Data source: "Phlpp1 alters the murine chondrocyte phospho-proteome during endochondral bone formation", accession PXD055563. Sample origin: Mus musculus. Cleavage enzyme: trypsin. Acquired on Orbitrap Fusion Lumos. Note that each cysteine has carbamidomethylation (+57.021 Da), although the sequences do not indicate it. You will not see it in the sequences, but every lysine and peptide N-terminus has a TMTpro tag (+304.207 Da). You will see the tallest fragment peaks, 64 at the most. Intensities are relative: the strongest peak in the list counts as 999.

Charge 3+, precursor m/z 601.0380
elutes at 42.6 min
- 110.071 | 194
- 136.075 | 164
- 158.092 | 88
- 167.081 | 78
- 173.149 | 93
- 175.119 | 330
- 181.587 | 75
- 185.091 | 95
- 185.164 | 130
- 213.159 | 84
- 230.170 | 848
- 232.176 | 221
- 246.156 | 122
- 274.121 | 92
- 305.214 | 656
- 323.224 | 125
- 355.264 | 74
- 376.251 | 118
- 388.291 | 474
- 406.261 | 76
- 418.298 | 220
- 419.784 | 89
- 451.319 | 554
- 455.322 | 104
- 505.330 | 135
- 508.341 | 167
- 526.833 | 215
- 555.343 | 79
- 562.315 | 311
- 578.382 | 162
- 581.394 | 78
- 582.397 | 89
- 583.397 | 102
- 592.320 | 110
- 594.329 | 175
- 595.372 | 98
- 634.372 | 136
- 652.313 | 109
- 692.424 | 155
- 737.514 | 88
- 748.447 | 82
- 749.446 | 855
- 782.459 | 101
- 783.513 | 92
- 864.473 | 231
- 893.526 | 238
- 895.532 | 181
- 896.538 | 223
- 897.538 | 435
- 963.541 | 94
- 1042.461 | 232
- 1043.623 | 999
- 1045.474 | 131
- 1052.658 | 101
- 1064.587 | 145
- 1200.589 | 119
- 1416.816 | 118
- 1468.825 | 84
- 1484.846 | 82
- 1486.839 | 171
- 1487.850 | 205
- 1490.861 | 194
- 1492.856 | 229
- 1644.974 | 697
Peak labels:
451.319	y1 +K
508.341	y2 +G
595.372	y3 +S
692.424	y4 +P
749.446	y5 +G
864.473	y6 +D
963.541	y7 +V
1064.587	y8 +T
737.514	b1 +K
419.784	b2^2 +T
1052.658	b4 +VD
526.833	b4^2
555.343	b5^2 +G
305.214	intact tag
Possible peptides:
#1 KTVDGPSGK (very high)
PTMs: only the fixed ones
Chemical formula: C61[13C]21H140N14[15N]6O23
Error: -0.3 ppm
Intensity explained: 26%
Bonds covered: 8 of 8
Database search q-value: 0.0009
Precursor neutral mass: 1800.092 Da